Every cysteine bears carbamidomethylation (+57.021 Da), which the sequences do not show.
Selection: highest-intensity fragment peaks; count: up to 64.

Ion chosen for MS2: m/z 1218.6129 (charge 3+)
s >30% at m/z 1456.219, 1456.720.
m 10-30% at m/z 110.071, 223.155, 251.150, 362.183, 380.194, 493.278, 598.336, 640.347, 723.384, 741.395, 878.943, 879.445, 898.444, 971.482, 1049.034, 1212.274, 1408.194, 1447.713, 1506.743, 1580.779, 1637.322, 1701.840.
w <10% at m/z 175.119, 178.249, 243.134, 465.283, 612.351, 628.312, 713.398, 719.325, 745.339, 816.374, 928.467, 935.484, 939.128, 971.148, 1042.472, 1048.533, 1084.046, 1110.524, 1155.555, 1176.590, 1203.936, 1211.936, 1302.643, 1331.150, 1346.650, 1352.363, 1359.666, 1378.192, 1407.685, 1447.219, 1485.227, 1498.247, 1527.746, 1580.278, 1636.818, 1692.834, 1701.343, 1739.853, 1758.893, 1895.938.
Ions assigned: y30(2+) iso1 (1456.720); y30(2+) (1456.219); b2 (251.150); y8 (898.444); y32(2+) iso1 (1580.779); y4 (598.336); b3-H2O (362.183); b6 (741.395); y34(2+) iso1 (1701.840); b3 (380.194); b4 (493.278); a2 (223.155); y30-NH3(2+) (1447.713); prec-NH3(3+) (1212.274); imm(H) (110.071); b6-H2O (723.384); y16(2+) iso1 (879.445); y29(2+) iso1 (1408.194); y31(2+) (1506.743); y33(2+) iso1 (1637.322); b5 (640.347); y19(2+) iso1 (1049.034); y16(2+) (878.943); y32(2+) (1580.278); y1 (175.119); y19(2+) (1048.533); y29(2+) (1407.685); y34(2+) (1701.343); y16-NH3 (1739.853); y30-H2O(2+) (1447.219); a4 (465.283); prec-H2O(3+) (1211.936); y23(2+) (1176.590); y12-NH3 (1346.650); b20 (1895.938); y10 (1110.524); a5 (612.351); y33(2+) (1636.818); a6 (713.398); b32(2+) (1527.746); internal LE (243.134); y20(2+) (1084.046); y34-NH3(2+) (1692.834)
Ranked matches: {"HLEIFTPPGGGGHGGAAPELPPAQPRPDAGGDFYLR isolated at M+2": "fairly confident"}
Intensity explained: 85%
Backbone bonds with an ion: 14 of 35
From protein: Forkhead box protein K2 (FOXK2, Q01167)
Residues: 79-114
Neutral mass: 3652.817 Da (M+2 peak)

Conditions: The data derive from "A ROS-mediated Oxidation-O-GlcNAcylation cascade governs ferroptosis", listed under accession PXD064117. Taxon: Homo sapiens. Experimental condition: material: immunoprecipitated FOXK2 protein; extract: FOXK2 immunoprecipitation, S-Trap digest. Protein cleavage by trypsin. Peptides were fragmented with HCD and the spectra were recorded on Orbitrap Fusion Lumos.